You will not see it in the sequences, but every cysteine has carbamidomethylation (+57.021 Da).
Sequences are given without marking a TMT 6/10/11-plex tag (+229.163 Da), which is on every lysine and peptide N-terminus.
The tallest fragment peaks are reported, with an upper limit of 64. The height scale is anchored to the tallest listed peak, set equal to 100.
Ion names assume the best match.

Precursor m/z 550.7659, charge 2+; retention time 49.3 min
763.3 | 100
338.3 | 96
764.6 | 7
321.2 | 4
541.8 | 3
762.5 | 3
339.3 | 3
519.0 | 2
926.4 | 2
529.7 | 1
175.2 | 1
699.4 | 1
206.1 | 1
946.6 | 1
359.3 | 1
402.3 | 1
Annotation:
  175.2 y_1
  338.3 y_2
  359.3 b_1
  763.3 b_5
  926.4 b_6
  321.2 y_2-NH3
  541.8 p-H2O(2+)
ID: EGMTDYR [0.90]
Mods: only the fixed ones | Chemical formula: C43[13C]4H74N11[15N]O16S | Calculated monoisotopic mass: 1099.5171 Da | Bonds covered: 3 of 6 | From protein: 60S ribosomal protein L5 (PAPYR_5505, A0ABQ8UHN3) | Location: 185-191 | Organism: Paratrimastix pyriformis

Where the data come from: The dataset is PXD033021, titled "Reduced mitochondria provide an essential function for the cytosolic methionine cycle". Sample origin: Paratrimastix pyriformis. Sample details: material: cells; tmt channels: differential centrifugation subcellular fractions (LOPIT). The protease here was trypsin. Instrument: Orbitrap Fusion (fragmentation by CID). MS2 resolution: low (0.5 m/z tolerance).